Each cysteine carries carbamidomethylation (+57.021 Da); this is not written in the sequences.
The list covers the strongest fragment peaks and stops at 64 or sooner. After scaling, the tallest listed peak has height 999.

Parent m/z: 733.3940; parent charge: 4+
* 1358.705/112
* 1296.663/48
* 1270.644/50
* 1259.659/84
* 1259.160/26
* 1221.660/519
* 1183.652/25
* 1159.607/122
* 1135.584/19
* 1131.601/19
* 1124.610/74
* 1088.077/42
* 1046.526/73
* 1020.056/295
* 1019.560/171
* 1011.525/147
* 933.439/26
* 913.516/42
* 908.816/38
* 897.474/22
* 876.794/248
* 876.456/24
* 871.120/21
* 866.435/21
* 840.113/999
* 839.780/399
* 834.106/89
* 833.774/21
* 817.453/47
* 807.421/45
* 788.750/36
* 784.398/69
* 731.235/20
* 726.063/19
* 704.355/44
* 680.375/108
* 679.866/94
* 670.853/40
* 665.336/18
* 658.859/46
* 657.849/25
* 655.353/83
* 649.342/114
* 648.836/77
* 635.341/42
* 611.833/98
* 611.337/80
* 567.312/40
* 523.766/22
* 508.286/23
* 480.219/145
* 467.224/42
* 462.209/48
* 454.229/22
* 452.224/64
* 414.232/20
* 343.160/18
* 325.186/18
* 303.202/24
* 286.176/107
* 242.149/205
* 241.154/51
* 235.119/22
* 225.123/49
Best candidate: TAIQPGTSHPDIQLLHPINLEFFVSR (0.99)
Share of listed intensity explained: 65%
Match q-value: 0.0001
Source protein: Intermembrane lipid transfer protein VPS13C (Vps13c, Q8BX70)
Position in protein: 1302-1327
Protein's organism: Mus musculus
Measured neutral mass: 2929.547 Da
Matched peaks: y22³⁺ 13C = 840.11 | y10 = 1221.66 | y22³⁺ = 839.78 | y17²⁺ 13C = 1020.06 | y17²⁺ = 1019.56 | y8 = 1011.53 | internal PGTSH = 480.22 | y11 = 1358.71 | b3 = 286.18 | y10²⁺ 13C = 611.83 | y11²⁺ = 679.87 | y5 = 655.35 | y10²⁺ = 611.34 | y9 = 1124.61 | y6 = 784.40 | y21³⁺ = 807.42 | y18²⁺ = 1088.08 | y15²⁺ = 913.52 | y11-H2O²⁺ = 670.85 | internal PDIQL = 567.31 | y22²⁺ = 1259.16 | y4 = 508.29 | internal PDIQ = 454.23 | y7 = 897.47 | b4 = 414.23 | y19²⁺ = 1131.60 | internal PIN = 325.19 | internal PGTS = 343.16

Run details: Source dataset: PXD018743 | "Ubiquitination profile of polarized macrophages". Organism of origin: Mus musculus. The sample: material: macrophages; treatment: interleukin-4; extract: K-ε-GG ubiquitin remnant peptide enrichment. Proteolysis: trypsin. MS instrument: Q Exactive | fragmentation: HCD.